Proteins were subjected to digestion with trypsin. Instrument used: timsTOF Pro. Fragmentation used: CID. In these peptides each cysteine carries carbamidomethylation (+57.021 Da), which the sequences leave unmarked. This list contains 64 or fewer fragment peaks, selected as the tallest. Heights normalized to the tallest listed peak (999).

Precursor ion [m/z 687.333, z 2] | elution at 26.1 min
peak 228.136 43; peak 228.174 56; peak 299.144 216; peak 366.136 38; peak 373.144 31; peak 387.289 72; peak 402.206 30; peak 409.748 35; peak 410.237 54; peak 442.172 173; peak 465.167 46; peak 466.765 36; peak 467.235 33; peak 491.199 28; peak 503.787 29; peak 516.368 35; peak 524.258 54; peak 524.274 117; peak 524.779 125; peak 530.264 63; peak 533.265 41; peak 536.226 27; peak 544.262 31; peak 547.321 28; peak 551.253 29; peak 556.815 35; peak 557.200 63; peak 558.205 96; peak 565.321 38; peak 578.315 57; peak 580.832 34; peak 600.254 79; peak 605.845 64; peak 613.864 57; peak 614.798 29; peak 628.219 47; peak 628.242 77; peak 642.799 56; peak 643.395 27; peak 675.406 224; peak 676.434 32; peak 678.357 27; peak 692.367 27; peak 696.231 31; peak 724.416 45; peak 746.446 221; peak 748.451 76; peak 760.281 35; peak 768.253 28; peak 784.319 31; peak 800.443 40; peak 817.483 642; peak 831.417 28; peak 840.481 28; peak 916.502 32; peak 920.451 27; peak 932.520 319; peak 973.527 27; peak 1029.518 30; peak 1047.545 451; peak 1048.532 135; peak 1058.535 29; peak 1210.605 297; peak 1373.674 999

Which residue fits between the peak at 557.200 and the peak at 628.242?
The gap amounts to 71.042; the matching residue is alanine (A) at residue mass 71.037.

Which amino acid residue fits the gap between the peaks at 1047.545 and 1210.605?
The interval measures 163.060 and matches tyrosine (Y), residue mass 163.063.

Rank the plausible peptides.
{"YYDDAACVLRK": "99%"}

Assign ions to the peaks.
299.144 [a2] | 442.172 [b3] | 465.167 [internal YDDA] | 466.765 [y8++] | 524.274 [y9++] | 524.779 [y9++ M+1] | 557.200 [b4] | 628.242 [b5] | 675.406 [y5] | 746.446 [y6] | 800.443 [y7-NH3] | 817.483 [y7] | 932.520 [y8] | 1029.518 [y9-H2O] | 1047.545 [y9] | 1210.605 [y10] | 1373.674 [prec]

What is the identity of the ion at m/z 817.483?
Ion: y7. m/z: 817.483. Corresponds to the last 7 residues (AACVLRK), charge 1+.

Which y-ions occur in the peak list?
y5, y6, y7, y8, y9 and y10.